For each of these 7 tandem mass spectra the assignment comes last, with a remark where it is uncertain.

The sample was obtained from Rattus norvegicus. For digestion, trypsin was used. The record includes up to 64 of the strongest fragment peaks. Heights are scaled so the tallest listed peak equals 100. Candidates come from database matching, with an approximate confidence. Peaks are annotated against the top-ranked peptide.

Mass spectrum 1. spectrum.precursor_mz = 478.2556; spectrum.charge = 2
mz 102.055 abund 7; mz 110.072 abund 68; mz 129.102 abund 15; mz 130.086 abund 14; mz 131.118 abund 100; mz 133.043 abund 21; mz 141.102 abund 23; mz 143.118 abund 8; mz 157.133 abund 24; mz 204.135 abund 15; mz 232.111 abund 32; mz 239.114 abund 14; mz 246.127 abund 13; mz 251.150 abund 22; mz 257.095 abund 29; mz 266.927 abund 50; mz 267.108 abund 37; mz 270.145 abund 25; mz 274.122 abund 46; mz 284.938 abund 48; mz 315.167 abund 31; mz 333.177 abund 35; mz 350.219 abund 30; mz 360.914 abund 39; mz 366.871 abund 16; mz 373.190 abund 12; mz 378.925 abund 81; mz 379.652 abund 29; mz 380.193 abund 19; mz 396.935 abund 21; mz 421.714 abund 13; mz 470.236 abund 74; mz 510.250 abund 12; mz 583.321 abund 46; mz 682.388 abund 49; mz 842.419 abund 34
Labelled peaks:
m/z 333.18: y2
m/z 470.24: y3
m/z 583.32: y4
m/z 682.39: y5
m/z 842.42: y6
m/z 421.71: y6++
m/z 274.12: b2
m/z 373.19: b3
m/z 129.10: y1-H2O
m/z 130.09: y1-NH3
m/z 315.17: y2-H2O
m/z 246.13: a2
m/z 350.22: int. VLH
m/z 510.25: int. C(+57.02)VLH
m/z 110.07: Imm-H
m/z 133.04: Imm-C(cam)
Proposed peptide: LC(+57.02)VLHE(+57.02)K (70%)

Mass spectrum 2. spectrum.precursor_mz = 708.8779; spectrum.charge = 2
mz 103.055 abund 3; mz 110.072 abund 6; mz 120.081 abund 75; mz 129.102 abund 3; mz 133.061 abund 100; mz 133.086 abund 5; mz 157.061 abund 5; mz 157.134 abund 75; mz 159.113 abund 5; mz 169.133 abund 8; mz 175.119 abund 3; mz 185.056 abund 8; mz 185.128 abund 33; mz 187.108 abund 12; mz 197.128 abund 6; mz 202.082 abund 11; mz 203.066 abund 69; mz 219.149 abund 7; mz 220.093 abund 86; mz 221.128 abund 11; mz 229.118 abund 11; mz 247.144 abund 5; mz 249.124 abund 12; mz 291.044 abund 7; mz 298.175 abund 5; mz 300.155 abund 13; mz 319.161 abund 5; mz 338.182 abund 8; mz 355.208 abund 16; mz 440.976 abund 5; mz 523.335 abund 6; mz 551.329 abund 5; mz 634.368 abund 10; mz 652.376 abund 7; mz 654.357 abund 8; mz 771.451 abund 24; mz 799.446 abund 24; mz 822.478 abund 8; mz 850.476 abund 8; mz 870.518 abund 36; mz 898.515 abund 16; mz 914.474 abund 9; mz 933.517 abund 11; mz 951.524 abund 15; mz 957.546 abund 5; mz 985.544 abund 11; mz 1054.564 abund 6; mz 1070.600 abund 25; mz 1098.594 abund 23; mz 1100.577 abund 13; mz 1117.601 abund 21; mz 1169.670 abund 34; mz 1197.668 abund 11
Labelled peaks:
m/z 133.06: y1
m/z 220.09: y2
m/z 319.16: y3
m/z 1117.60: y10
m/z 185.13: b2
m/z 300.16: b3
m/z 654.36: b6
m/z 850.48: b8
m/z 951.52: b9
m/z 1098.59: b10
m/z 1197.67: b11
m/z 202.08: y2-H2O
m/z 203.07: y2-NH3
m/z 1100.58: y10-NH3
m/z 933.52: b9-H2O
m/z 157.13: a2
m/z 822.48: a8
m/z 1070.60: a10
m/z 1169.67: a11
m/z 159.11: int. VS-CO
m/z 169.13: int. PV-CO
m/z 187.11: int. VS
m/z 197.13: int. PV
m/z 219.15: int. FV-CO
m/z 221.13: int. TF-CO
m/z 229.12: int. LD
m/z 247.14: int. FV
m/z 249.12: int. TF
m/z 298.18: int. PVT
m/z 355.21: int. PTR
m/z 551.33: int. PTRPV
m/z 652.38: int. PTRPVT
m/z 120.08: Imm-F
Proposed peptide: ALDPTRPVTFVSN (99%)
Monoisotopic mass: 1415.7409 Da; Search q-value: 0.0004; Cleavage: one end was not made by the enzyme; Order not shown by the fragments: A1-L2, P4-R6, P7-V8

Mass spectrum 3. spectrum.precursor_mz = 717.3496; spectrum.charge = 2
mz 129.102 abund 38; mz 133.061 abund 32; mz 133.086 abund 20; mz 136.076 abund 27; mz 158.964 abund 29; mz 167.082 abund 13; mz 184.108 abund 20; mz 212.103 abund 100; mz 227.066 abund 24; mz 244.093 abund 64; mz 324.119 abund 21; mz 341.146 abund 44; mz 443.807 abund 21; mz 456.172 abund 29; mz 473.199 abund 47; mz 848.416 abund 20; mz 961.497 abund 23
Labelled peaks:
m/z 133.06: y1
m/z 473.20: y4
m/z 848.42: b7
m/z 961.50: b8
m/z 244.09: y2-H2O
m/z 456.17: y4-NH3
m/z 184.11: int. PN-CO
m/z 212.10: int. PN
m/z 341.15: int. PNE
m/z 136.08: Imm-Y
Proposed peptide: KLAEEYNIPNEN (90%)
Monoisotopic mass: 1432.6834 Da; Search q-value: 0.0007; Cleavage: one end was not made by the enzyme; Order not shown by the fragments: K1-N7, P9-E11

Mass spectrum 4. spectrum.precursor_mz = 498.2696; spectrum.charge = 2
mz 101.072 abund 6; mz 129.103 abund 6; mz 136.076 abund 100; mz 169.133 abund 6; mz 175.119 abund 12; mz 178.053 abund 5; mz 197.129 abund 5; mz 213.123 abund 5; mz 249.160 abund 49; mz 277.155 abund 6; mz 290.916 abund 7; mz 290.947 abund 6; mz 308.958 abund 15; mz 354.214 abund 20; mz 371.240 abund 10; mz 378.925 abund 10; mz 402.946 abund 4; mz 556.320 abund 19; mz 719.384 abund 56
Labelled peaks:
m/z 175.12: y1
m/z 371.24: y3
m/z 556.32: y5
m/z 719.38: y6
m/z 277.16: b2
m/z 354.21: y3-NH3
m/z 249.16: a2
m/z 169.13: int. PV-CO
m/z 197.13: int. PV
m/z 101.07: Imm-Q
m/z 136.08: Imm-Y
Proposed peptide: YIYGQPVR (98%)
Monoisotopic mass: 994.5236 Da; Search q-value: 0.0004; Order not shown by the fragments: Y1-I2, G4-Q5, P6-V7

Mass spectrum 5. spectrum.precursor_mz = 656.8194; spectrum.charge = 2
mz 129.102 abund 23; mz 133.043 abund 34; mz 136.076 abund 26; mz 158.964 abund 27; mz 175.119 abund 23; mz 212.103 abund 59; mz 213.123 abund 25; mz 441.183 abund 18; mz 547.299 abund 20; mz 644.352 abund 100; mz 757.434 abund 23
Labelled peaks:
m/z 175.12: y1
m/z 547.30: y4
m/z 644.35: y5
m/z 757.43: y6
m/z 212.10: int. NP
Proposed peptide: DDNPNLPPFQR (90%)
Monoisotopic mass: 1311.6208 Da; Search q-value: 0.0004; Order not shown by the fragments: D1-N5, P8-Q10

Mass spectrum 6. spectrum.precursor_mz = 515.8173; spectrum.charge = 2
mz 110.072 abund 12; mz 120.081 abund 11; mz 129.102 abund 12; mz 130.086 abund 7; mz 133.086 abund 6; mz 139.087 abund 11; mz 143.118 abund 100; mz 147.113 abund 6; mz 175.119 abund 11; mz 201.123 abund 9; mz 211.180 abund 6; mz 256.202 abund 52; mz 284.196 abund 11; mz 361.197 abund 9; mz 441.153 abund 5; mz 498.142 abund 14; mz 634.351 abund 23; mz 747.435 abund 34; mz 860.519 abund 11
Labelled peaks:
m/z 175.12: y1
m/z 634.35: y6
m/z 747.44: y7
m/z 860.52: y8
m/z 284.20: b3
m/z 143.12: a2
m/z 256.20: a3
m/z 201.12: int. TV
Proposed peptide: GLILTVATSR (70%) or ILGLTKETR (10%)

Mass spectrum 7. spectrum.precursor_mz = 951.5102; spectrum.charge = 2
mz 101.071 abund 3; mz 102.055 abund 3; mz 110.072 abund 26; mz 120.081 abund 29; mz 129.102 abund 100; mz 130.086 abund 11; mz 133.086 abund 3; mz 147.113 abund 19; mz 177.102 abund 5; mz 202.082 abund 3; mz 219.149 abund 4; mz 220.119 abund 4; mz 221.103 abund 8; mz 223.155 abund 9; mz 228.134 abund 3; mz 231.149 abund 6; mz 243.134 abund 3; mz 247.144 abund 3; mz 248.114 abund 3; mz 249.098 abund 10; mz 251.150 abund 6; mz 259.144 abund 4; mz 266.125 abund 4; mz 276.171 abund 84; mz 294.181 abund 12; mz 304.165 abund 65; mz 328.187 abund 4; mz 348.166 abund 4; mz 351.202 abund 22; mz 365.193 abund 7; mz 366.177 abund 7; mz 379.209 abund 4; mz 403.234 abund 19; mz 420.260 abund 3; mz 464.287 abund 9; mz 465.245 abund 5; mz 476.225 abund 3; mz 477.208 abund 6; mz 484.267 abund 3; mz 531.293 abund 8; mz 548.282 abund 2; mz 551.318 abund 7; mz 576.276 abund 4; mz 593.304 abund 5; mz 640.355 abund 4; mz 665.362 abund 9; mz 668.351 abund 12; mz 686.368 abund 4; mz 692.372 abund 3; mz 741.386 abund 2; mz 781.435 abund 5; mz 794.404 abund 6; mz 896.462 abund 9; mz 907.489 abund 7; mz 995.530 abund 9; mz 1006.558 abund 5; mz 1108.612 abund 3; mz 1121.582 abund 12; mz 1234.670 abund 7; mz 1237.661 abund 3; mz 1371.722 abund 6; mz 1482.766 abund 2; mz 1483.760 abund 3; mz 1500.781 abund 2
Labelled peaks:
m/z 147.11: y1
m/z 294.18: y2
m/z 351.20: y3
m/z 464.29: y4
m/z 551.32: y5
m/z 665.36: y6
m/z 794.40: y7
m/z 907.49: y8
m/z 1006.56: y9
m/z 1121.58: y10
m/z 1234.67: y11
m/z 1371.72: y12
m/z 686.37: y12++
m/z 304.17: b2
m/z 403.23: b3
m/z 531.29: b4
m/z 668.35: b5
m/z 781.44: b6
m/z 896.46: b7
m/z 995.53: b8
m/z 1108.61: b9
m/z 1237.66: b10
m/z 130.09: y1-NH3
m/z 1482.77: y13-NH3
m/z 741.39: y13-H2O++
m/z 129.10: a1
m/z 276.17: a2
m/z 640.36: a5
m/z 202.08: int. NS
m/z 219.15: int. FV-CO
m/z 223.16: int. HI-CO
m/z 228.13: int. VQ
m/z 243.13: int. LE
m/z 247.14: int. FV
m/z 251.15: int. HI
m/z 266.13: int. QH
m/z 328.19: int. IDV
m/z 365.19: int. VQH
m/z 366.18: int. HID
m/z 379.21: int. QHI
m/z 465.25: int. HIDV
m/z 101.07: Imm-Q
m/z 102.06: Imm-E
m/z 110.07: Imm-H
m/z 120.08: Imm-F
m/z 1483.76: y13-NH3 13C
Proposed peptide: (+57.02)-VFVQHIDVLENSLGFK (75%)